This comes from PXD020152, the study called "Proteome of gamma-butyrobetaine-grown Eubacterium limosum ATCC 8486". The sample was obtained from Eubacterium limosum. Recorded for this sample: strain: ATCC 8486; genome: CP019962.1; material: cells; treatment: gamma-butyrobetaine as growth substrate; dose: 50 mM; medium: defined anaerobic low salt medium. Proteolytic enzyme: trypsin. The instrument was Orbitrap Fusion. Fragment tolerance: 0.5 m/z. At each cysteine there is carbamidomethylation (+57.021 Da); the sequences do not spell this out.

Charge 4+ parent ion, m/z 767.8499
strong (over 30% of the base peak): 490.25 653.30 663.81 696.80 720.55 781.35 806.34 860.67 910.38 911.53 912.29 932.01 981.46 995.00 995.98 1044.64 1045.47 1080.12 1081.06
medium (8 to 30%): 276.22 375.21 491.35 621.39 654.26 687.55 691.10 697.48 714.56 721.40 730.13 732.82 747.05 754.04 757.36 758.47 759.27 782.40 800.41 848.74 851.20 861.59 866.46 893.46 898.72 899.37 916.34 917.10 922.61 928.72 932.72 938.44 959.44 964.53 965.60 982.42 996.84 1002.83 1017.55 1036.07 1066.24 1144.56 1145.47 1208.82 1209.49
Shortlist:
* DGLTDAFNHYHMGITAEN[Deamidated]VAEQYDVTR (0.60)
* DGLTDAFN[Deamidated]HYHMGITAENVAEQYDVTR (0.25)
Taxon: Eubacterium limosum
Neutral mass: 3067.370 Da
Fragment assignments (first sequence):
y2 276.22
y3 375.21
y4 490.25
y5 653.30
y6 781.35
y7 910.38
y8 981.46
y16++ 899.37
b18++ 995.00
b18+++ 663.81
b19++ 1044.64
b19+++ 696.80
b20++ 1080.12
b20+++ 720.55
b21++ 1144.56
b22++ 1208.82
b23+++ 860.67
b25+++ 932.01
b22+++ or a8 806.34
y5 13C 654.26
y6 13C 782.40
y7 13C 911.53
y8 13C 982.42